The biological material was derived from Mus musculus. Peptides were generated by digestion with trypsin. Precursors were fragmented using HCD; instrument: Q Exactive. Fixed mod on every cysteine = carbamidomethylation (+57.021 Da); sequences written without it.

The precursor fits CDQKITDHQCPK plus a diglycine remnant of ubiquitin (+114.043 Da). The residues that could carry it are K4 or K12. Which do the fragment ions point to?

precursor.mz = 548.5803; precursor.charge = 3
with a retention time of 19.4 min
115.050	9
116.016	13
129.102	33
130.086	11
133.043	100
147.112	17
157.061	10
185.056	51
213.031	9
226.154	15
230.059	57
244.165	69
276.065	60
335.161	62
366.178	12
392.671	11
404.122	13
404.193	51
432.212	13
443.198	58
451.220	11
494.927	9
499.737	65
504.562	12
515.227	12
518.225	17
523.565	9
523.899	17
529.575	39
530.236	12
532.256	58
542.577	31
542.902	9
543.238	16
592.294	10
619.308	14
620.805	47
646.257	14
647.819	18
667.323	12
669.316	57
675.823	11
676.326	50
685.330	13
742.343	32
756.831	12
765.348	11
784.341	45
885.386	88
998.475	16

Site = K4; peptide = CDQK(+114.04)ITDHQCPK. There is a fit between y2 at 244.165, y8++ at 499.737 and y7 at 885.386 and K4, and none between y2 at 244.165, y8++ at 499.737 and y7 at 885.386 and K12.

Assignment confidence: 99%
Peak labels:
147.112	y1
244.165	y2
404.193	y3
532.256	y4
669.316	y5
335.161	y5++
784.341	y6
392.671	y6++
885.386	y7
443.198	y7++
998.475	y8
499.737	y8++
620.805	y9++
742.343	y11++
276.065	b2
404.122	b3
646.257	b4
129.102	y1-H2O
130.086	y1-NH3
226.154	y2-H2O
515.227	y4-NH3
675.823	y10-H2O++
676.326	y10-NH3++
133.043	a1
542.577	precursor-H2O+++
542.902	precursor-NH3+++
543.238	precursor-NH3+++ isotope